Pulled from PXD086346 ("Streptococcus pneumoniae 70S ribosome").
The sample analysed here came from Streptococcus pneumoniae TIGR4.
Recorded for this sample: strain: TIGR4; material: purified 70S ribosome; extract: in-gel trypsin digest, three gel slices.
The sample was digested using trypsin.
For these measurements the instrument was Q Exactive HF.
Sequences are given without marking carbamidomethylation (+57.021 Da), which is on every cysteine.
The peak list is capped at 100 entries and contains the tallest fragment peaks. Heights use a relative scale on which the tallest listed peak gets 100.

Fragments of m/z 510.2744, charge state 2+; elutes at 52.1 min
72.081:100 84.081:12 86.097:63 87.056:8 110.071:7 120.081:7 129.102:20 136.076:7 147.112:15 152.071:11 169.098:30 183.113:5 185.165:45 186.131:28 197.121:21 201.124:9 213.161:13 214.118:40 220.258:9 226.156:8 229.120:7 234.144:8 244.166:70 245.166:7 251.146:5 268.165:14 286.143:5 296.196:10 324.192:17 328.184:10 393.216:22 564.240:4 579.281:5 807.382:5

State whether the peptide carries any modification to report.
No reportable modification.

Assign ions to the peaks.
- y1, 147.11
- y2, 244.17
- y5, 579.28
- y7, 807.38
- b2, 213.16
- b3, 328.18
- y1-18, 129.10
- y2-18, 226.16
- a2, 185.17
- int. DL-28, 201.12
- int. DL, 229.12
- Imm-V, 72.08
- Imm-K-17, 84.08
- Imm-L/I, 86.10
- Imm-Y, 136.08

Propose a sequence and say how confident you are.
LVDLGYDPK
Posterior probability: 99%
Close rivals: none found

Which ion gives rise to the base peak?
m/z 72.081 is Imm-V: the immonium ion of valine.